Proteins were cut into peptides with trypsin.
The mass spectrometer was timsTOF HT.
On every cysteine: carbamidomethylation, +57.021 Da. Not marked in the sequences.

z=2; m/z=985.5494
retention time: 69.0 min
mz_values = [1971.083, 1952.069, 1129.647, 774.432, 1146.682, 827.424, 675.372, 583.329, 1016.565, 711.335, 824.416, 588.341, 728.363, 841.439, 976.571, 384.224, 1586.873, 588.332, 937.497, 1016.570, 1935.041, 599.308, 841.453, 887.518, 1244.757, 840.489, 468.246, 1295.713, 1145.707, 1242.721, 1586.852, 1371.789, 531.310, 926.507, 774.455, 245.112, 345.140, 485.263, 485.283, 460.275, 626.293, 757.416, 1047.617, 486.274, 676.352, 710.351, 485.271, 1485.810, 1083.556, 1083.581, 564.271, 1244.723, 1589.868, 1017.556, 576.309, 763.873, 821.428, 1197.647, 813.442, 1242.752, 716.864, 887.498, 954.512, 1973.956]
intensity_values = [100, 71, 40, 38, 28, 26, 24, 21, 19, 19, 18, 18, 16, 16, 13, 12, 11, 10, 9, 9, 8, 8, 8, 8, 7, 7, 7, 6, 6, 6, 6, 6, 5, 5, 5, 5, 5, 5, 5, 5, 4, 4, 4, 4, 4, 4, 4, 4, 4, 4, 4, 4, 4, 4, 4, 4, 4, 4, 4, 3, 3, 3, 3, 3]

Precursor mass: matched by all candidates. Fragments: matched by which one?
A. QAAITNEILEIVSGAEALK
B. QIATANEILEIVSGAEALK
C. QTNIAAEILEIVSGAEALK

It's A: QAAITNEILEIVSGAEALK.

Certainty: very high
Fragment ions: 460.275 = y4, 531.310 = y5 +A, 588.332 = y6 +G, 675.372 = y7 +S, 774.432 = y8 +V, 887.518 = y9 +I, 1016.565 = y10 +E, 1129.647 = y11 +L, 1242.721 = y12 +I, 1371.789 = y13 +E, 1485.810 = y14 +N, 1586.873 = y15 +T, 384.224 = b4, 485.271 = b5 +T, 599.308 = b6 +N, 728.363 = b7 +E, 841.439 = b8 +I, 954.512 = b9 +L, 1083.556 = b10 +E, 1295.713 = b12 +IV, 757.416 = y8-NH3, 468.246 = b5-NH3, 710.351 = b7-H2O, 711.335 = b7-NH3, 824.416 = b8-NH3, 937.497 = b9-NH3, 813.442 = a8, 345.140 = int(TNE), 485.263 = int(EILE)